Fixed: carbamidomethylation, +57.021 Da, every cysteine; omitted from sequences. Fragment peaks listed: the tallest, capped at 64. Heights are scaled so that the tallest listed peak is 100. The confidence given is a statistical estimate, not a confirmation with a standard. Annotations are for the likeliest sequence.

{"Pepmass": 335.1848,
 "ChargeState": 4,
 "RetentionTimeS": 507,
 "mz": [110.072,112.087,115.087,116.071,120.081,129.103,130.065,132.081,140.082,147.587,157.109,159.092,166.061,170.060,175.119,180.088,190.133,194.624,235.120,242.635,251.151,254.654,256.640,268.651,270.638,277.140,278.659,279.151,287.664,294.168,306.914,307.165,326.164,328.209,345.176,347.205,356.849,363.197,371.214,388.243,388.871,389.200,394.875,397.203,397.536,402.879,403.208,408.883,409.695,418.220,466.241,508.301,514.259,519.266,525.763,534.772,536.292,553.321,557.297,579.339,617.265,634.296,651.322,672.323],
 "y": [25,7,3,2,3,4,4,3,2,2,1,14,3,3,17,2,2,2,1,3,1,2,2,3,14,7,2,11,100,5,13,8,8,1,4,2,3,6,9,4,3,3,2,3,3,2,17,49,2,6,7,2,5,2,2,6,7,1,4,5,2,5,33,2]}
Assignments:
175.119 y1
388.243 y3
194.624 y3^2
287.664 y4^2
345.176 y5^2
409.695 y6^2
466.241 y7^2
363.197 y8^3
408.883 y9^3
306.914 y9^4
251.151 b2
157.109 y1-18
371.214 y3-17
557.297 y4-17
279.151 y4-17^2
672.323 y5-17
294.168 internal HR
514.259 internal RLED
536.292 internal HRLE
110.072 Imm-H
112.087 Imm-R-17
159.092 Imm-W
307.165 y9^4+i
First choice: IHRLEDWGRR, confident
Modifications: none; Formula: C58H92N22O15; Mass error: -0.9 ppm; Residues whose order the peaks leave open: G8-R9

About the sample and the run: Enzyme: trypsin. Mass spectrometer: Q Exactive. Fragmentation method: HCD.